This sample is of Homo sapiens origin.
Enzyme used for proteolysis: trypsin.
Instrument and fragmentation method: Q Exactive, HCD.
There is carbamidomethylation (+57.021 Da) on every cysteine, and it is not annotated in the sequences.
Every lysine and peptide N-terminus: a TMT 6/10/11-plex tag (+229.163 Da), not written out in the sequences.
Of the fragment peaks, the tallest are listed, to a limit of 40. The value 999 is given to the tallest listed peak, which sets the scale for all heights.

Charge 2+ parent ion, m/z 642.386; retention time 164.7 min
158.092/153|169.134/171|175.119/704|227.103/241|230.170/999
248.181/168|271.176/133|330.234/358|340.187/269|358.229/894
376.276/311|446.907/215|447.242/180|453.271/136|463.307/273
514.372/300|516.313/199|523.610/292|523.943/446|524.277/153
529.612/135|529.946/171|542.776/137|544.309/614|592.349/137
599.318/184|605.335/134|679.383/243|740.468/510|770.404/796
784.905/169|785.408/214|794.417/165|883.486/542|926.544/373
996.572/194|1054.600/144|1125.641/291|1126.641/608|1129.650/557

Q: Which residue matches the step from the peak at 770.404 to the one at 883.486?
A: The gap is 113.082, which matches leucine or isoleucine (L/I), residue mass 113.084.

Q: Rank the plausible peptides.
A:
  QWPELLLR 99%

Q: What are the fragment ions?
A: 158.092 [y1-NH3], 175.119 [y1], 227.103 [PE internal], 230.170 [tag ion], 271.176 [y2-NH3], 330.234 [a1], 340.187 [PEL internal], 358.229 [b1], 453.271 [PELL internal], 514.372 [y4], 516.313 [a2], 544.309 [b2], 740.468 [y6], 770.404 [b4], 883.486 [b5], 926.544 [y7], 996.572 [b6]

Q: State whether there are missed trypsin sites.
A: It has none.